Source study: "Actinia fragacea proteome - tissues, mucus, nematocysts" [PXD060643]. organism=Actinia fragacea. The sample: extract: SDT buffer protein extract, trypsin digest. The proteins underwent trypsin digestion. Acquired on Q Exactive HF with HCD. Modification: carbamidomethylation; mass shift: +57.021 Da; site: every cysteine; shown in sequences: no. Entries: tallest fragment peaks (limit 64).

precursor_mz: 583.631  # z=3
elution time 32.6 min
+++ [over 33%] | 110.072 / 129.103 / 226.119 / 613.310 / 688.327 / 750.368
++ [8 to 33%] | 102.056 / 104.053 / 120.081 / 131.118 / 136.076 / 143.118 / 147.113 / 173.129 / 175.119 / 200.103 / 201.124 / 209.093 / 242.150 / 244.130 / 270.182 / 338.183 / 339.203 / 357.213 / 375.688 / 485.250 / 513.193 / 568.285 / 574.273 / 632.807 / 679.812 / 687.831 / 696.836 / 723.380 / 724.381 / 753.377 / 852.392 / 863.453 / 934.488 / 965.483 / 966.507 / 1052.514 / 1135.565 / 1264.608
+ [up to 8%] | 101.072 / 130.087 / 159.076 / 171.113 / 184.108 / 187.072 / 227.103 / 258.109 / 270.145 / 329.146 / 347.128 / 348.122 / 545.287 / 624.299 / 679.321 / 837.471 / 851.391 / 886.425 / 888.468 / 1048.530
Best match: DKLQESNALHQFYR - secure
Mods: none
Calculated mass: 1747.8642 Da
Intensity explained: 55%
Residues the ladder does not order: Q4-E5
Peak assignments:
- 750.368: y5+
- 613.310: y4+
- 226.119: b2-H2O+
- 110.072: Imm-H
- 688.327: y11-NH3++
- 244.130: b2+
- 375.688: y5++
- 687.831: y11-H2O++
- 863.453: y6+
- 753.377: y12++
- 175.119: y1+
- 485.250: y3+
- 357.213: b3+
- 339.203: b3-H2O+
- 568.285: y9++
- 1135.565: y9+
- 120.081: Imm-F
- 696.836: y11++
- 136.076: Imm-Y
- 242.150: LQ internal
- 102.056: Imm-E
- 934.488: y7+
- 338.183: y2+
- 624.299: b11-NH3++
- 545.287: y13+++
- 1048.530: y8+
- 258.109: QE internal
- 101.072: Imm-Q
- 227.103: b2-NH3+
- 886.425: b8+